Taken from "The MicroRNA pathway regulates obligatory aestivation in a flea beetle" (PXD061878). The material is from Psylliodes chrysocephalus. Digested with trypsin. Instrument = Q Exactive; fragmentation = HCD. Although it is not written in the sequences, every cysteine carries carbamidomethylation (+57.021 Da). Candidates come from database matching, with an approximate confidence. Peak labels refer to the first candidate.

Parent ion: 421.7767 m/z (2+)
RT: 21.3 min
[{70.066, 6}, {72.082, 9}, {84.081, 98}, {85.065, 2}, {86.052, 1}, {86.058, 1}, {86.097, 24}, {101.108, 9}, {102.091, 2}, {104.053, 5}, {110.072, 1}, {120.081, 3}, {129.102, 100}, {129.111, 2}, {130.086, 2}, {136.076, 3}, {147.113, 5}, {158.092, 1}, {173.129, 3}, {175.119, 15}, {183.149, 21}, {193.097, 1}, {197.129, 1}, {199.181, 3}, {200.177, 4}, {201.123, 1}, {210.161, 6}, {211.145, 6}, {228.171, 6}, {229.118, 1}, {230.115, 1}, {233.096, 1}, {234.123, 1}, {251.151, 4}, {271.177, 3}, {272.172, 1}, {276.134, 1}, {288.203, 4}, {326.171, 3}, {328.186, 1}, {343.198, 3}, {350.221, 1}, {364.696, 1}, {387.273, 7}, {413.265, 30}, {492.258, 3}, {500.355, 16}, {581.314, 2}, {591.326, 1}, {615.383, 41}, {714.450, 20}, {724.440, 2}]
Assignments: 175.119: y1+ +R, 288.203: y2+ +L, 387.273: y3+ +V, 500.355: y4+ +I, 615.383: y5+ +D, 714.450: y6+ +V, 228.171: b2+ +KV, 343.198: b3+ +D, 158.092: y1-NH3+, 271.177: y2-NH3+, 210.161: b2-H2O+, 211.145: b2-NH3+, 326.171: b3-NH3+, 101.108: a1+, 200.177: a2+, 413.265: p-NH3++, 201.123: internal-DI-CO, 229.118: internal-DI, 328.186: internal-VDI, 72.082: V immonium, 84.081: K-NH3 immonium, 86.097: L/I immonium
First choice: KVDIVLR (0.99)
Mods: none
Calculated mass: 841.5385 Da
Precursor mass error: +0.4 ppm
Explained intensity: 63%
From protein: Uncharacterized protein (PSYICH_LOCUS1754, A0A9P0CJC7)
Neutral mass: 841.539 Da